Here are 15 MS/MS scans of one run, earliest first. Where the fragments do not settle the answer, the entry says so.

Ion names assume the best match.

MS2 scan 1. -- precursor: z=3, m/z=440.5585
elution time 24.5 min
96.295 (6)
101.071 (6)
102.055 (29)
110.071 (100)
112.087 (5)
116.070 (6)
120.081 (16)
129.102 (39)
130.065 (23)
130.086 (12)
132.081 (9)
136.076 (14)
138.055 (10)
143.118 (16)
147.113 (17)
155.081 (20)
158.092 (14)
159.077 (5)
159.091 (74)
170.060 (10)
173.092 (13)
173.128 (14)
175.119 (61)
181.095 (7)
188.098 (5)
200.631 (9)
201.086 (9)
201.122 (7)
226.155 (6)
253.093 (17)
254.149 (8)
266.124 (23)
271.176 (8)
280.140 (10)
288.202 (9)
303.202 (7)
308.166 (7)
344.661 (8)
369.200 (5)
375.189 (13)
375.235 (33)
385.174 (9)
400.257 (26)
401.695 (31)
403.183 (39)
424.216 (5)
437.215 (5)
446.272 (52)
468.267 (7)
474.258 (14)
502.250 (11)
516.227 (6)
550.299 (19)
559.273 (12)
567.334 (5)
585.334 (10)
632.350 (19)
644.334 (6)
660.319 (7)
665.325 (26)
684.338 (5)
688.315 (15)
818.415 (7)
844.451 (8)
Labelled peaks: a1 = 101.071, imm(E) = 102.055, imm(H) = 110.071, imm(R-NH3) = 112.087, y1-NH3 = 158.092, AS internal = 159.077, imm(W) = 159.091, SL-CO internal = 173.128, y1 = 175.119, SL internal = 201.122, b2 = 266.124, y2-NH3 = 271.176, b5²⁺ = 280.140, y2 = 288.202, y5-NH3²⁺ = 308.166, b6²⁺ = 344.661, a3 = 375.189, y3 = 375.235, b3-H2O = 385.174, b3 = 403.183, y4 = 446.272, a4 = 474.258, b4 = 502.250, b5 = 559.273, y5 = 632.350, a6 = 660.319, b6 = 688.315, y7 = 818.415
Candidates, best first:
1. [Carbamidomethyl]-AHHVGEWASLR (65%)
2. AH[Carbamidomethyl]HVGEWASLR (5%)
3. anything else (30%)
Too few site-determining ions to place the modification firmly.

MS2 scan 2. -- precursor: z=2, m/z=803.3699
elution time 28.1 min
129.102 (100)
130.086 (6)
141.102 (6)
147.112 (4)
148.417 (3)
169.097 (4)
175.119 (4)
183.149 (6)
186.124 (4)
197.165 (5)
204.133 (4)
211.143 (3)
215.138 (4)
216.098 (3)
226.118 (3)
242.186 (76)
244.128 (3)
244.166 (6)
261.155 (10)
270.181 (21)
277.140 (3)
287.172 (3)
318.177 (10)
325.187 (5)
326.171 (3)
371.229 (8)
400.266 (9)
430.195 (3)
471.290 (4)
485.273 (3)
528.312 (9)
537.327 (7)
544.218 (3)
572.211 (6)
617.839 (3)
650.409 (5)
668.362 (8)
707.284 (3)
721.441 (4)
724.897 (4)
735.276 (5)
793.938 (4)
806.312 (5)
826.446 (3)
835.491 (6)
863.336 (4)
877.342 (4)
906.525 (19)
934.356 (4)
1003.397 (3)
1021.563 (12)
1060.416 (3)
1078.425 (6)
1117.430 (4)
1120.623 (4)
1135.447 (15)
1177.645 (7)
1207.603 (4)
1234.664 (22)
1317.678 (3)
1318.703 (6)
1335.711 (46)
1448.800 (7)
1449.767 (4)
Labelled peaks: no assignments
Candidates, best first: unknown

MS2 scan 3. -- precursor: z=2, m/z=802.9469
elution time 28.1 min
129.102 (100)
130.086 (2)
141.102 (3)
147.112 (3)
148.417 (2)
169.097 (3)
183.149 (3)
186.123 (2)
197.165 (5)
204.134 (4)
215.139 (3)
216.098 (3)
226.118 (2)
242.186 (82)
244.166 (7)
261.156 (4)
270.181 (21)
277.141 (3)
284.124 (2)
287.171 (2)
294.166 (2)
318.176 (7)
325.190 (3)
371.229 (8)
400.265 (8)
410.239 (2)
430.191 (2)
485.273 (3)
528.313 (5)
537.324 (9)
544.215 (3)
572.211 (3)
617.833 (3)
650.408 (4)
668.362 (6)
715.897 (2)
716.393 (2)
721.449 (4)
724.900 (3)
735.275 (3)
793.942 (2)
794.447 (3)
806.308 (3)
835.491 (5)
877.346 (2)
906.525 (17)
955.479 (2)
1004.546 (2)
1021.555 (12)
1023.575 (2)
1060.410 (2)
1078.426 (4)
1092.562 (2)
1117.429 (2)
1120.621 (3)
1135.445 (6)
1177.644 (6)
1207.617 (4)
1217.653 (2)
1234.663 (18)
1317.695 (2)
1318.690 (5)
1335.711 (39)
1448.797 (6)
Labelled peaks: a1 = 129.102, y1-NH3 = 130.086, y1 = 147.112, LT internal = 215.139, TGG internal = 216.098, a2 = 242.186, y2 = 244.166, b2 = 270.181, HR internal = 294.166, b3 = 371.229, y3 = 400.265, b4-H2O = 410.239, b5 = 485.273, y4 = 537.324, y12²⁺ = 617.833, y5 = 650.408, y13²⁺ = 668.362, y14-H2O²⁺ = 715.897, y14-NH3²⁺ = 716.393, y6 = 721.449, y14²⁺ = 724.900, precursor-H2O²⁺ = 793.942, precursor-H2O²⁺+i = 794.447, y7 = 835.491, y8 = 906.525, b10 = 955.479, y9 = 1021.555, y10 = 1120.621, y11 = 1177.644, y12 = 1234.663, y13-H2O = 1317.695, y13-NH3 = 1318.690, y13 = 1335.711, y14 = 1448.797
Candidates, best first:
1. [Carbamidomethyl]-VLTGGVDANALHRPK (80%)
2. anything else (20%)

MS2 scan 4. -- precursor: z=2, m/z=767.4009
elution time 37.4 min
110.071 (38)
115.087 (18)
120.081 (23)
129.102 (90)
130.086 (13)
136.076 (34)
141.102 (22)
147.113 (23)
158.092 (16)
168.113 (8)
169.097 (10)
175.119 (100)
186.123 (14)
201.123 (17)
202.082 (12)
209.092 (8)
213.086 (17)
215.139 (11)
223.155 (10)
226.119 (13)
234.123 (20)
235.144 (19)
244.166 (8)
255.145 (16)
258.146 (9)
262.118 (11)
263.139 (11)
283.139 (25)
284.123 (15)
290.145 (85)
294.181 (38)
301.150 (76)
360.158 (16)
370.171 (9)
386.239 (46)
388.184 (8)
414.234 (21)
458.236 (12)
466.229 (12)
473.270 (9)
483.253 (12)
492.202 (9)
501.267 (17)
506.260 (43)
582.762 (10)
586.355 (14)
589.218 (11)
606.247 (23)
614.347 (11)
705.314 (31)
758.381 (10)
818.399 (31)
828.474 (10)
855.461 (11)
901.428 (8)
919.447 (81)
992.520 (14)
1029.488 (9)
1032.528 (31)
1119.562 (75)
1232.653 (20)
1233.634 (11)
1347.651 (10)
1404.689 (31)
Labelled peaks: y1-NH3 = 158.092, b2-H2O = 168.113, b2-NH3 = 169.097, y1 = 175.119, b2 = 186.123, IS internal = 201.123, NS internal = 202.082, IT internal = 215.139, b3-H2O = 283.139, b3-NH3 = 284.123, y2 = 290.145, b3 = 301.150, a4 = 386.239, b4 = 414.234, a5 = 473.270, b5-H2O = 483.253, y4 = 492.202, b5 = 501.267, a6 = 586.355, y5-NH3 = 589.218, y5 = 606.247, b6 = 614.347, y6 = 705.314, precursor-NH3²⁺ = 758.381, y7 = 818.399, b8 = 828.474, y8-H2O = 901.428, y8 = 919.447, y9 = 1032.528, y10 = 1119.562, y11 = 1232.653, y13 = 1404.689
Candidates, best first:
1. KGDISITLVNSDDR via the M+1 peak (99%)
PTMs: none | Molecular formula: C63H109N19O25 | Calculated monoisotopic mass: 1531.7842 Da | Bond coverage: 12 of 13 | Residues the ladder does not order: S11-D12

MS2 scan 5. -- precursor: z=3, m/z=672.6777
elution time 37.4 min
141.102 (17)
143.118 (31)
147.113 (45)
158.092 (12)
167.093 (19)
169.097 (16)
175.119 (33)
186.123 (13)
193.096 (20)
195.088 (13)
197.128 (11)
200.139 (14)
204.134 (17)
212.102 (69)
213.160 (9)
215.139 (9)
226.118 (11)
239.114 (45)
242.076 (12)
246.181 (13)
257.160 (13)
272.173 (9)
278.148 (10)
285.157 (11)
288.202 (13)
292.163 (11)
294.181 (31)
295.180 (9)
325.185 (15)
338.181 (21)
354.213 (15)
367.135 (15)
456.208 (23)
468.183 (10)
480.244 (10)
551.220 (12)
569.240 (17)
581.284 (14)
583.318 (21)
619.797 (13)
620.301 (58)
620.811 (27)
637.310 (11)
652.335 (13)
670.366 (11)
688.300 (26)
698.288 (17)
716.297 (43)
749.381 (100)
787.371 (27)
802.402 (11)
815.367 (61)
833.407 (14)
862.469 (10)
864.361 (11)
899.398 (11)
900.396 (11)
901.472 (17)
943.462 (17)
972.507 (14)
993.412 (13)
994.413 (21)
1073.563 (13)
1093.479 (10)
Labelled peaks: y1 = 147.113, y2 = 294.181, PNI internal = 325.185, b3 = 367.135, PATGE internal = 456.208, b4 = 468.183, y4 = 480.244, b5-H2O = 551.220, y6 = 652.335, a6 = 688.300, b6-H2O = 698.288, b6 = 716.297, y7 = 749.381, a7 = 787.371, b7 = 815.367, y8 = 862.469, b8 = 943.462, y10 = 1073.563
Candidates, best first:
1. [Carbamidomethyl]-GDHTTFVKPNIPATGEFK (70%)
2. anything else (30%)

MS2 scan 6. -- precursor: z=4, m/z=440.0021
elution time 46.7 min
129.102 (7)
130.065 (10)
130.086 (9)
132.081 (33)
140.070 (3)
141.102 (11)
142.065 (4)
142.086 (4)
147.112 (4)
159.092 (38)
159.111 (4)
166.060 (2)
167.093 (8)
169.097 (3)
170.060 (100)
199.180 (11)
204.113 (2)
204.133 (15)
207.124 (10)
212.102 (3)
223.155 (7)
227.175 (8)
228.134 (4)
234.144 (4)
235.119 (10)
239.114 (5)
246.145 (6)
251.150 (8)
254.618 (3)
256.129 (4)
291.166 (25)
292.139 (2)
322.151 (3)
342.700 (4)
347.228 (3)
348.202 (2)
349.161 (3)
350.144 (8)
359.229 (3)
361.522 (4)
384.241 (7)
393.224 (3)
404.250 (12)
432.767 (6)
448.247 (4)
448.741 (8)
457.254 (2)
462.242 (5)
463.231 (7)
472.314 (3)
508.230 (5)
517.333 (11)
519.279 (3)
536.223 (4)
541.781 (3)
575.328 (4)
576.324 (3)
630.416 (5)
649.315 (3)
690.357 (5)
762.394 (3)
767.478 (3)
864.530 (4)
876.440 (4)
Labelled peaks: no assignments
Candidates, best first: unknown

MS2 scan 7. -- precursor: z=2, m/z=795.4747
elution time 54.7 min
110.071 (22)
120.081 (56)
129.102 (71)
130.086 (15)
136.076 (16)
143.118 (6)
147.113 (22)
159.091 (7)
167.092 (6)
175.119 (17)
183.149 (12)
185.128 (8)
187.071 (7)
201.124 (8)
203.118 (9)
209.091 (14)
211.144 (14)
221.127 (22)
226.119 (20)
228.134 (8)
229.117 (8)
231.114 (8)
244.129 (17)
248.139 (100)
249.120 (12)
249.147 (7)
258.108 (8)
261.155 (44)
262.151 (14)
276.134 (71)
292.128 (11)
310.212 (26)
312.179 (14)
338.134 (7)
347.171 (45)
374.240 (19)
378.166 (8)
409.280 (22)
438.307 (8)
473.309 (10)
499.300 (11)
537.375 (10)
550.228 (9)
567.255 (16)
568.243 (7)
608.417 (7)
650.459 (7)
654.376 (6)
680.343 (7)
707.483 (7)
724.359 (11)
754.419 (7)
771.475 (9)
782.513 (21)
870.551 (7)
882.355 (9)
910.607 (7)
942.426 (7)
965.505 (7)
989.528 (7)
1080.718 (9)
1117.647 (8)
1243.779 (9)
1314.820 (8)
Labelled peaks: imm(F) = 120.081, y1-H2O = 129.102, y1-NH3 = 130.086, imm(Y) = 136.076, y1 = 147.113, PI-CO internal = 183.149, PI internal = 211.144, IN internal = 228.134, y2-NH3 = 244.129, a2 = 248.139, y2 = 261.155, b2 = 276.134, AYG internal = 292.128, PIV internal = 310.212, b3 = 347.171, y3 = 374.240, PIVV internal = 409.280, KPIV internal = 438.307, y4 = 473.309, b5 = 567.255, b6 = 680.343, y7 = 782.513, y8 = 910.607, y10 = 1080.718, b10 = 1117.647, y11 = 1243.779, y12 = 1314.820
Candidates, best first:
1. [Carbamidomethyl]-AFAYGLKPIVVINK (75%)
2. anything else (25%)

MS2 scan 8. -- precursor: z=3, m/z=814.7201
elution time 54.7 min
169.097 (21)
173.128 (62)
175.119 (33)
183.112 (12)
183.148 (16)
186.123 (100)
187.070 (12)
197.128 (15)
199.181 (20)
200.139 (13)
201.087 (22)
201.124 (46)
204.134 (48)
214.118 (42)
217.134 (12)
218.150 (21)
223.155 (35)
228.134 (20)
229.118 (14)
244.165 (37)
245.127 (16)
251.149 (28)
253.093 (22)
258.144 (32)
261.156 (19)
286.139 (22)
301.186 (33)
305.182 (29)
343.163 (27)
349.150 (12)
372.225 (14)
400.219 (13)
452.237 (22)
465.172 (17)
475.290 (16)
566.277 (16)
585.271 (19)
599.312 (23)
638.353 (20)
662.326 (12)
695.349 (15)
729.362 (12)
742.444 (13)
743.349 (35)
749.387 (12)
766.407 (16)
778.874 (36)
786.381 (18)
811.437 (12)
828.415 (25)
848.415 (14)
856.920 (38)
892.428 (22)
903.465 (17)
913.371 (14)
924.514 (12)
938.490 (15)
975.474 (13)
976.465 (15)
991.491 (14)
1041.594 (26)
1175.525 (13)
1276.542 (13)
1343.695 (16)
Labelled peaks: a2 = 173.128, b2-H2O = 183.112, y2-H2O = 186.123, b2 = 201.124, y2 = 204.134, y3 = 305.182, QYG internal = 349.150, y8²⁺ = 452.237, PDHD internal = 465.172, y5 = 475.290, y6 = 638.353, y7-NH3 = 749.387, y7 = 766.407, y8 = 903.465, b11 = 1276.542
Candidates, best first:
1. SLYPDHDGYLDVYHQYGLTGK via the M+1 peak (90%)
PTMs: none | Molecular formula: C112H157N27O35 | Calculated monoisotopic mass: 2440.1335 Da | Bond coverage: 8 of 20 | Residues the ladder does not order: S1-L2, Y3-D11, V12-Y13, G17-L18, G20-K21

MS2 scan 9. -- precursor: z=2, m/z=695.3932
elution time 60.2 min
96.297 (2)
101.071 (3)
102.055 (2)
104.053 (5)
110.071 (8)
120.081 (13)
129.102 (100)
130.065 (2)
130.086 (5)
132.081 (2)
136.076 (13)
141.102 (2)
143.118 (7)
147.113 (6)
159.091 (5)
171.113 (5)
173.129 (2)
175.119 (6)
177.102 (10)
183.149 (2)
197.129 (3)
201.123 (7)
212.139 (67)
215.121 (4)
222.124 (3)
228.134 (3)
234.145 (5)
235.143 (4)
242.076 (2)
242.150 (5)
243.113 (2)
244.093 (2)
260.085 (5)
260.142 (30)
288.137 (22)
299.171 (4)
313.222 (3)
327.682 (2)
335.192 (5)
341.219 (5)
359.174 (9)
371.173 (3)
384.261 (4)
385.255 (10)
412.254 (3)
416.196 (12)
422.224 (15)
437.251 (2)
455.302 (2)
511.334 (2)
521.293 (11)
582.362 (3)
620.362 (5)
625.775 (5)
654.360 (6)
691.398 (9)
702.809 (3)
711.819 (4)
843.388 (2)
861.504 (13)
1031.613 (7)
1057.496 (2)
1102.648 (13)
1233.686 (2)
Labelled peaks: imm(M) = 104.053, a1 = 129.102, y1-NH3 = 130.086, GL-CO internal = 143.118, y1 = 147.113, GL internal = 171.113, GLG internal = 228.134, y2 = 234.145, AGL internal = 242.150, a2 = 260.142, b2 = 288.137, AGLG internal = 299.171, y3 = 335.192, GLGI internal = 341.219, b3 = 359.174, b4 = 416.196, y4 = 422.224, y5 = 521.293, y6 = 620.362, y7 = 691.398, y9 = 861.504, y11 = 1031.613, y12 = 1102.648, y13 = 1233.686
Candidates, best first:
1. [Carbamidomethyl]-VMAGLGIAVVSTSK (85%)
2. anything else (15%)
PTMs: carbamidomethylation on the N-terminus | Molecular formula: C60H108N16O19S | Calculated monoisotopic mass: 1388.7697 Da | Bond coverage: 12 of 13 | Residues the ladder does not order: G6-I7

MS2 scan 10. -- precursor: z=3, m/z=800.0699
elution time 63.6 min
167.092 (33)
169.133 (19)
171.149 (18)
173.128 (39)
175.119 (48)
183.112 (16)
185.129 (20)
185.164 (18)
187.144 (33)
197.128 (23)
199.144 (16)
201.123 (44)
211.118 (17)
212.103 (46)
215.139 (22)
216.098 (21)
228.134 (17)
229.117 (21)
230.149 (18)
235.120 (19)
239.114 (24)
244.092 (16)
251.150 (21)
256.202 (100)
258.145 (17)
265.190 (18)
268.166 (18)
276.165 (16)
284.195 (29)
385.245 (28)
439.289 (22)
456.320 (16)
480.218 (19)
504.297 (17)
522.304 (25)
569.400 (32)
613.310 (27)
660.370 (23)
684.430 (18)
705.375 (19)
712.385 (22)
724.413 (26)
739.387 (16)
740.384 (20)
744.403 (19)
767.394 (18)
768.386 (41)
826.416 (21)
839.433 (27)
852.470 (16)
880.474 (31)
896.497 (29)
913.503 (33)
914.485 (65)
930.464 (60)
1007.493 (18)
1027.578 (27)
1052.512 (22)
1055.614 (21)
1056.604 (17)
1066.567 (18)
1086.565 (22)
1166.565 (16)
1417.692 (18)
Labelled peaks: y1 = 175.119, b2 = 185.129, b3-H2O = 268.166, y2 = 276.165, b4 = 385.245, y6 = 660.370, y15²⁺ = 826.416, y18²⁺ = 1007.493, y13 = 1417.692
Candidates, best first:
1. IATVTNFPHGN[Deamidated]DDIEIALAETR (50%)
2. anything else (50%)

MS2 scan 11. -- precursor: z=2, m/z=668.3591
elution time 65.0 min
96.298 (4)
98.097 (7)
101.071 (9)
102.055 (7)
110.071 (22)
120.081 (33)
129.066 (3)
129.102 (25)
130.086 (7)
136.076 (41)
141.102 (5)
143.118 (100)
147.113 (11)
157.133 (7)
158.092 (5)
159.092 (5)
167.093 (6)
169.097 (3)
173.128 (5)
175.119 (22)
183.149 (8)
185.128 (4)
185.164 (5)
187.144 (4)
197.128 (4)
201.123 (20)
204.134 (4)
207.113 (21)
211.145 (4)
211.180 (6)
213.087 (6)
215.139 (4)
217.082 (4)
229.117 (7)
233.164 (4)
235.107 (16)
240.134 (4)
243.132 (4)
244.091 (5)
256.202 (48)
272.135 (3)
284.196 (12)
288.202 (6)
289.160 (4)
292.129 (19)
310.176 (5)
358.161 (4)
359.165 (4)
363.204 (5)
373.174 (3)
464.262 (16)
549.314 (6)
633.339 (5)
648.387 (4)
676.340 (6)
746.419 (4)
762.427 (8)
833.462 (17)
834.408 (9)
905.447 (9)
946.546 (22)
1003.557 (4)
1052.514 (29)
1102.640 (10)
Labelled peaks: AG-CO internal = 101.071, imm(F) = 120.081, AG internal = 129.066, a1 = 143.118, y1-NH3 = 158.092, y1 = 175.119, PD internal = 213.087, a2 = 256.202, b2 = 284.196, y4 = 464.262, y6 = 676.340, y8 = 834.408, y9 = 905.447, y10 = 1052.514
Candidates, best first:
1. [Carbamidomethyl]-IIFAGTPDFAAR (70%)
2. anything else (30%)

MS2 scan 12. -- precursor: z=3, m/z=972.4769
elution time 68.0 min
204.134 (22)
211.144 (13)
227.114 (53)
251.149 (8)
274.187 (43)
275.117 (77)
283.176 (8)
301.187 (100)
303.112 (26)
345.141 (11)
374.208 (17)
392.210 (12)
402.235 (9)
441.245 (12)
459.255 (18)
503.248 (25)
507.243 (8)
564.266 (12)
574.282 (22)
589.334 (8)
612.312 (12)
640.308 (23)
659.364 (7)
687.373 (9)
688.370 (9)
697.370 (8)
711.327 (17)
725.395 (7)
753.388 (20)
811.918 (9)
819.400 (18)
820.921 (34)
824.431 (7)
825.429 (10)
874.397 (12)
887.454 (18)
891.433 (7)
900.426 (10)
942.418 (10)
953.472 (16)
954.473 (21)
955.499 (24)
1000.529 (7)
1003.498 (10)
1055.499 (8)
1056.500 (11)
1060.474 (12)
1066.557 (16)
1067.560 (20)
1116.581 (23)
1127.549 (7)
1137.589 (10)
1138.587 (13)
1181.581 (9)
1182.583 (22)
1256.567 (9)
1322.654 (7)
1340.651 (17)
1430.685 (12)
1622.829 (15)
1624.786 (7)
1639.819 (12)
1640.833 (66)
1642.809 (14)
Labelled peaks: b4 = 345.141, y4-H2O = 374.208, y4 = 392.210, y5 = 507.243, y6 = 564.266, b14-H2O²⁺ = 697.370, y7 = 711.327, y8 = 874.397, b10 = 1003.498, y9 = 1060.474, b11 = 1116.581
Candidates, best first:
1. ATGDIATVHHLPPTLMAQWYFGDASSK via the M+1 peak (65%)
2. ATGDIATVHHLPPTLMAQ[Deamidated]WYFGDASSK (20%)
3. anything else (15%)
Either deamidation, or the instrument picked a heavier isotope.

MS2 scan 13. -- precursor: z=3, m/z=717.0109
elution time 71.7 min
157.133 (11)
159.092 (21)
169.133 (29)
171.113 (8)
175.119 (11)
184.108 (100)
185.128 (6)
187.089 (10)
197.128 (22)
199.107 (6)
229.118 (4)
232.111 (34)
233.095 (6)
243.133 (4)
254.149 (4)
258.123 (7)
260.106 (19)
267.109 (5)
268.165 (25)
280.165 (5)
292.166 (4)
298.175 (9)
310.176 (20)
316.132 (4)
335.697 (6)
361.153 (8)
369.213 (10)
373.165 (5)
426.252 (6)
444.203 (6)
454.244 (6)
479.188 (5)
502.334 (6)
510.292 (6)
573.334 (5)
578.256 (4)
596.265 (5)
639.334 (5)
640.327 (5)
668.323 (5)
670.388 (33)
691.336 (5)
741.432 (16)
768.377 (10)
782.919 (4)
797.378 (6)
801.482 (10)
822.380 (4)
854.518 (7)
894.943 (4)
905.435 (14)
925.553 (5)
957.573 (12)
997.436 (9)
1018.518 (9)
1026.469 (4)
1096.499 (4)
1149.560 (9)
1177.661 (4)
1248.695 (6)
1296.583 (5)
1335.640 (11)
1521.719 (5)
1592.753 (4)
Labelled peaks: imm(W) = 159.092, a2 = 232.111, b2 = 260.106, PVA internal = 268.165, TPV-H2O internal = 280.165, y2-H2O = 292.166, TPV internal = 298.175, y2 = 310.176, b3 = 361.153, TPVA internal = 369.213, AWW internal = 444.203, PVAW internal = 454.244, y4 = 510.292, y5 = 639.334, PVAWW internal = 640.327, y10²⁺ = 668.323, b11²⁺ = 691.336, y6 = 768.377, y14²⁺ = 894.943, y7 = 905.435, y8 = 1018.518, y9 = 1149.560, y10 = 1335.640, y11 = 1521.719, y12 = 1592.753
Candidates, best first:
1. [Carbamidomethyl]-AMTPVAWWMLHEETVYK (65%)
2. anything else (35%)

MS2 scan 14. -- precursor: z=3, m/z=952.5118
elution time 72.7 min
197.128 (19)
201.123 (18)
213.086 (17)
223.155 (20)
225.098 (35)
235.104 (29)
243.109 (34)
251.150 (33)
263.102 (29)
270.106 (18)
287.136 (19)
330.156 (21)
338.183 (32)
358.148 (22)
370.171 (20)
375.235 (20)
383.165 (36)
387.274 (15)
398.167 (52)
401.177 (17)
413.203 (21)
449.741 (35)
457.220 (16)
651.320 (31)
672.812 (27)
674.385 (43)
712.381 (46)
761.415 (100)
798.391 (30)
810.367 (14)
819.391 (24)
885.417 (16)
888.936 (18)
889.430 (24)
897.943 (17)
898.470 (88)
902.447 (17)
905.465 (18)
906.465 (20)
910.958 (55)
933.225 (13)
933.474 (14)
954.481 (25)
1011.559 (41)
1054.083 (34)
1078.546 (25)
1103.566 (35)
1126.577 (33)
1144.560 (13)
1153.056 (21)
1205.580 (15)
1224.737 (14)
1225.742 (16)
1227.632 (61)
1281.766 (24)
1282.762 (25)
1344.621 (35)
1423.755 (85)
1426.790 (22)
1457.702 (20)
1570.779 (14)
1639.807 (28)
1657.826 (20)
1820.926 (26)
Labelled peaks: a2 = 235.104, b2 = 263.102, y3 = 387.274, b11-H2O = 1144.560, y11 = 1224.737, y11+i = 1225.742, y12 = 1281.766, y12+i = 1282.762
Candidates, best first:
1. DFVNSGKPVFAIC[Carbamidomethyl]HGPQLLISADVIR via the M+2 peak (45%)
2. anything else (55%)

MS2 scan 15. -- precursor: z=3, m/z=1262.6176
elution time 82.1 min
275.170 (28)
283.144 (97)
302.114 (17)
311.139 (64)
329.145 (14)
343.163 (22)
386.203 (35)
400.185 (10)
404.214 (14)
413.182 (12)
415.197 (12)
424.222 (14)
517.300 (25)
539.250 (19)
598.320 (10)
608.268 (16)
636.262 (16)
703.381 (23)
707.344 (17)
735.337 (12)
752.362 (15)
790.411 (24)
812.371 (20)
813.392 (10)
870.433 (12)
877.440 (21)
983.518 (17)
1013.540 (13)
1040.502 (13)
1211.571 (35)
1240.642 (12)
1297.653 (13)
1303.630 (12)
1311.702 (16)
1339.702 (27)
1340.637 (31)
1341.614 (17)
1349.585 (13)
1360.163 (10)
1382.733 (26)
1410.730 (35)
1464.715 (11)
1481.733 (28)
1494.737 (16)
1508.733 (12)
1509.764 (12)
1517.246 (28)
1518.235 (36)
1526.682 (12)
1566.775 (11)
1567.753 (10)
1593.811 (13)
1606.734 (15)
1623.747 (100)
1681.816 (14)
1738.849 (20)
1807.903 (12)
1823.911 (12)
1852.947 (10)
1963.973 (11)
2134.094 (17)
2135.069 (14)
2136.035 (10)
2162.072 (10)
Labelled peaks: y2 = 275.170, a2 = 283.144, b2 = 311.139, DNV internal = 329.145, LDN internal = 343.163, y3-H2O = 386.203, DNVA internal = 400.185, y3 = 404.214, PWE internal = 413.182, b3 = 424.222, y4 = 517.300, b4 = 539.250, b5-NH3 = 636.262, y5 = 703.381, b6-NH3 = 735.337, b6 = 752.362, y6 = 790.411, y13²⁺ = 812.371, y7 = 877.440, y8 = 1040.502, y10 = 1211.571, y22²⁺ = 1303.630, y11 = 1340.637, y23²⁺ = 1360.163, y25²⁺ = 1481.733, y26-NH3²⁺ = 1508.733, y26²⁺ = 1517.246, y12 = 1526.682, y27²⁺ = 1566.775, y13-NH3 = 1606.734, y13 = 1623.747, a19 = 2134.094, y18 = 2136.035, b19 = 2162.072
Candidates, best first:
1. YFLDNVAGWILELDRGEGIPWEGNYSSWLEQK via the M+1 peak (99%)
PTMs: none | Molecular formula: C176H250N42O52 | Calculated monoisotopic mass: 3783.8209 Da | Bond coverage: 20 of 31 | Residues the ladder does not order: Y1-F2, G8-W9, L11-D14, R15-I19, G23-N24, Q31-K32

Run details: Biological source: Escherichia coli. Proteolytic enzyme: trypsin. Acquired on Q Exactive with HCD.